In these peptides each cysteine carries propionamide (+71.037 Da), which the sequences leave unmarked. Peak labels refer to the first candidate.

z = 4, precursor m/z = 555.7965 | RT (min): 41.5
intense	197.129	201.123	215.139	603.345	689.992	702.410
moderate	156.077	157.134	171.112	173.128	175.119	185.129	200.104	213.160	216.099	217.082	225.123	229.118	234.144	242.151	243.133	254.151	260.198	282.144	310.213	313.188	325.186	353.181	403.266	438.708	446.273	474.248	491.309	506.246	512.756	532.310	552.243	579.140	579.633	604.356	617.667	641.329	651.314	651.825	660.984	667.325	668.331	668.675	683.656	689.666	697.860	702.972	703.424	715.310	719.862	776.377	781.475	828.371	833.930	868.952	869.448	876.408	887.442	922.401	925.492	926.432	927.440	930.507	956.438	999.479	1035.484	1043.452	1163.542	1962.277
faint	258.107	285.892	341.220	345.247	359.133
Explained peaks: 403.266 y4 | 532.310 y5 +E | 603.345 y6 +A | 702.410 y7 +V | 930.507 y9 +DL | 719.862 y14²⁺ | 868.952 y17²⁺ +AQV | 579.633 y17³⁺ | 925.492 y18²⁺ +I | 243.133 b2 +EI | 225.123 b2-H2O | 282.144 b3-H2O | 353.181 b4-H2O | 215.139 a2 | 242.151 internal-IGA | 258.107 internal-AEG | 313.188 internal-IAQ | 869.448 y17²⁺ iso1
Interpretation: EIGAIAQVHAENGDLVAEGAKK [90%]
Calculated mass: 2219.1546 Da; Intensity explained: 33%; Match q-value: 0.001; Source protein: Dihydropyrimidinase (DPYS, E1BFN6); Taxon: Bos taurus; Precursor neutral mass: 2219.157 Da

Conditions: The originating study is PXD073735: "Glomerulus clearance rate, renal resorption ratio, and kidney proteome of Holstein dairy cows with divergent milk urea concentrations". The analysed material came from Bos taurus. Recorded for this sample: strain: German Holstein; material: kidney cortex and medulla; medium: total mixed ration, 15% crude protein. The enzyme used for digestion was trypsin. The measurements were made on Q Exactive HF.